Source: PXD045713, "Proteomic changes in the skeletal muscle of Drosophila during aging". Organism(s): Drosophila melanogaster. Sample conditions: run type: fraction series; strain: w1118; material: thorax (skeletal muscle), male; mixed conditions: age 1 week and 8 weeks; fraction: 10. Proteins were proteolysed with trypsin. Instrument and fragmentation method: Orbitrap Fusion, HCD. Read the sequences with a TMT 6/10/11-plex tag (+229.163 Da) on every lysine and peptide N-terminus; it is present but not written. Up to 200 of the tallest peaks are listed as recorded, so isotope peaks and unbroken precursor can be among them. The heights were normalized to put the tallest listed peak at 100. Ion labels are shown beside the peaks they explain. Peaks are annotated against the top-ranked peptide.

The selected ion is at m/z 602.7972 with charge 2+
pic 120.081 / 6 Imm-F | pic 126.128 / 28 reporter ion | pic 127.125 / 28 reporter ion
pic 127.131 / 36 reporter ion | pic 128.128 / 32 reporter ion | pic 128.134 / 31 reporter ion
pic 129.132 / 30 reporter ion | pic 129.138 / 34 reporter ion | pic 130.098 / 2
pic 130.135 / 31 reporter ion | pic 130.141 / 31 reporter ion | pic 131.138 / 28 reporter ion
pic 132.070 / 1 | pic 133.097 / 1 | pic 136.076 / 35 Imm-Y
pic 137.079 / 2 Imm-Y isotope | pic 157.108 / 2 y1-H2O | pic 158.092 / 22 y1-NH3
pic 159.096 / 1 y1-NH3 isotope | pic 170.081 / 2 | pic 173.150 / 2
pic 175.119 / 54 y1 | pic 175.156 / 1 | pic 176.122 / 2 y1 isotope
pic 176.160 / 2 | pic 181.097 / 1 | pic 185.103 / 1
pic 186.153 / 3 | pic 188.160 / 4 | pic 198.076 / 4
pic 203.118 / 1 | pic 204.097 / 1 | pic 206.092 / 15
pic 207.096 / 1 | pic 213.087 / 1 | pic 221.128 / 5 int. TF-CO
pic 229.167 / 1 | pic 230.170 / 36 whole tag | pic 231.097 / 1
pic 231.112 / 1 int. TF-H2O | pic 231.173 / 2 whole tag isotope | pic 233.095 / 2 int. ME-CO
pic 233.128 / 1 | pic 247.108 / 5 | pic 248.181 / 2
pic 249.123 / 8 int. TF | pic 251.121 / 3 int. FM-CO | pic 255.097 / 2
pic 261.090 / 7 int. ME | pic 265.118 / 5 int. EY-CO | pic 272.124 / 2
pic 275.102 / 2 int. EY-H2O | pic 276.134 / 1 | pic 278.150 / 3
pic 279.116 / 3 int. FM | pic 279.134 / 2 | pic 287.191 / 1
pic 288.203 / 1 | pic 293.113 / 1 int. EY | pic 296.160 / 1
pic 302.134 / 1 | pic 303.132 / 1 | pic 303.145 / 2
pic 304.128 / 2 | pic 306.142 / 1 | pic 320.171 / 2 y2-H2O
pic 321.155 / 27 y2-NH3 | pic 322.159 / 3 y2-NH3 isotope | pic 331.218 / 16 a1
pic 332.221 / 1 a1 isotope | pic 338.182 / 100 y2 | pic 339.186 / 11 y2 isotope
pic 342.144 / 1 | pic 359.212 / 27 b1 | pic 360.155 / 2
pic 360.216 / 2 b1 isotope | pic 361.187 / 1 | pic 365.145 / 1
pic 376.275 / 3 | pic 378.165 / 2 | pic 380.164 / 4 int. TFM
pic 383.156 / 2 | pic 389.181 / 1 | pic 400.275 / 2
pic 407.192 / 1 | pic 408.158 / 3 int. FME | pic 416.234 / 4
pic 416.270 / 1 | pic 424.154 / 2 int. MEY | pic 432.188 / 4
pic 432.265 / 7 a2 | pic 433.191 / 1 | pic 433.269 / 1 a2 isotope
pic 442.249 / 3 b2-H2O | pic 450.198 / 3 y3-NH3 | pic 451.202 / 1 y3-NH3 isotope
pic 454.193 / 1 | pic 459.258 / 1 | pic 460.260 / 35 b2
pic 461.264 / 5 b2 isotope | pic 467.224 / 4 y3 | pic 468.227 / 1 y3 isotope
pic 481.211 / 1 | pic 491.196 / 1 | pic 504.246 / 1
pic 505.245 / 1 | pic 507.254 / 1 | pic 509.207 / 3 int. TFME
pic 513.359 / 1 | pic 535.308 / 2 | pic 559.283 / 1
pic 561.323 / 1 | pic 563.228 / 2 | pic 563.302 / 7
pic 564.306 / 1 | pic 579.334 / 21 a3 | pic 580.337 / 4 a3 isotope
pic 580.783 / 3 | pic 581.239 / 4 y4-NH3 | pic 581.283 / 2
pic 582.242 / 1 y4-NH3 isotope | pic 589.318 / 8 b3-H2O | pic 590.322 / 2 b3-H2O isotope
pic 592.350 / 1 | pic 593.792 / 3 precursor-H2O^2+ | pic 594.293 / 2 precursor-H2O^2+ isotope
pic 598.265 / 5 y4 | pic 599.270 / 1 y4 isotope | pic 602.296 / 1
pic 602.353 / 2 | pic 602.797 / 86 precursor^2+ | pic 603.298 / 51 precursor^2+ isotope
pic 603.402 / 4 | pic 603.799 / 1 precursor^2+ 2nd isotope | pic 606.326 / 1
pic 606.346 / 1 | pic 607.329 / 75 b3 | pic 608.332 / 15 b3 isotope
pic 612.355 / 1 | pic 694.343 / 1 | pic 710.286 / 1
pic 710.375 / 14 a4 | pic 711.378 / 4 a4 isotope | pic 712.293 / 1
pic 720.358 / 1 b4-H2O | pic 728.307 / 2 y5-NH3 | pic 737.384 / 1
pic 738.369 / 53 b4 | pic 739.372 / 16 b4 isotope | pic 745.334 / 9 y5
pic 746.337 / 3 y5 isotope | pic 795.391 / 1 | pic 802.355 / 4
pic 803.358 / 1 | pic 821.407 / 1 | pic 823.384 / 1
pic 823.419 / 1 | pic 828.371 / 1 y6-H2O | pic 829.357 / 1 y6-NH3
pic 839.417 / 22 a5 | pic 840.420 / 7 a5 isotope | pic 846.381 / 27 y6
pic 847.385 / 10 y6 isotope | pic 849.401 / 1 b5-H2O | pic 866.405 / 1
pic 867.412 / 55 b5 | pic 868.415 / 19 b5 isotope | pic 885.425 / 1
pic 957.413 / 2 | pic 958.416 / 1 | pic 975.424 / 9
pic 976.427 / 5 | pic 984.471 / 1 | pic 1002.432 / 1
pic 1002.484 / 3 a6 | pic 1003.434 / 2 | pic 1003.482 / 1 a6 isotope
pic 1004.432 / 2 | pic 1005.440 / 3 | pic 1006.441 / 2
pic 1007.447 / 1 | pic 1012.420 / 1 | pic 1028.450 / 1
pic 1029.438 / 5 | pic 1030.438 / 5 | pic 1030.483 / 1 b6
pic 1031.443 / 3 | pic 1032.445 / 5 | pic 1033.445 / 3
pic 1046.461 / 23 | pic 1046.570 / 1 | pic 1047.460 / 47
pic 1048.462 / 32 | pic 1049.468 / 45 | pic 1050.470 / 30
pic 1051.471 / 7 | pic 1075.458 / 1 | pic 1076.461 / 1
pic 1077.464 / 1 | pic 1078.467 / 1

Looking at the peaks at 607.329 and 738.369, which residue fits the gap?
The difference is 131.040, which corresponds to methionine (M), residue mass 131.040.

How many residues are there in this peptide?
Residue count: 7.

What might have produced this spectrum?
ETFMEYR, 99%